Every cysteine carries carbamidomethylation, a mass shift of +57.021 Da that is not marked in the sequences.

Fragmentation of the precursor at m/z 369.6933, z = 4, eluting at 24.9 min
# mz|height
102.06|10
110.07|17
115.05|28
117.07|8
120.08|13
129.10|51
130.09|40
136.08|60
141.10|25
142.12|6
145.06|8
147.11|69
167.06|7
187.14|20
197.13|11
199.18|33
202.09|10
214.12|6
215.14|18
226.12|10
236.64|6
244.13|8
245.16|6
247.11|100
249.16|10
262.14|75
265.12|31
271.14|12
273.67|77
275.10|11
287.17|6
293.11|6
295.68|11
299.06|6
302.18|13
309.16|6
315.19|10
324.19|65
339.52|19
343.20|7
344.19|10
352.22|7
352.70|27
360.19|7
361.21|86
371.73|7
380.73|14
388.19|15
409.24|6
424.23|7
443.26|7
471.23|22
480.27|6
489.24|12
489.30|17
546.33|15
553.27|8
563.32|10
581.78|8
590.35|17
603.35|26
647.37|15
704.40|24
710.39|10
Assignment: LISGEEHFSSK(gg)K
Est. probability: 99%
Modified residues: a diglycine remnant of ubiquitin on K11 | Chemical formula: C64H102N18O22 | Theoretical neutral mass: 1474.7416 Da | Precursor error: +1.7 ppm | Cleavages seen: 6 of 11 | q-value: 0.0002 | Source protein: DCN1-like protein 5 (DCUN1D5, Q9BTE7) | Residues: 39-50
Interpreted peaks: 102.06 is imm. E | 110.07 is imm. H | 120.08 is imm. F | 129.10 is y1-H2O | 130.09 is y1-NH3 | 147.11 is y1 | 199.18 is a2 | 388.19 is y9+++ | 424.23 is y6++ | 553.27 is y8++ | 563.32 is y4 | 581.78 is y9++ | 710.39 is y5

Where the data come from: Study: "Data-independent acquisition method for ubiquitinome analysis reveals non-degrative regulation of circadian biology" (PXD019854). The biological source of the sample is Homo sapiens. Digest: trypsin. Mass spectrometer Q Exactive, fragmentation HCD.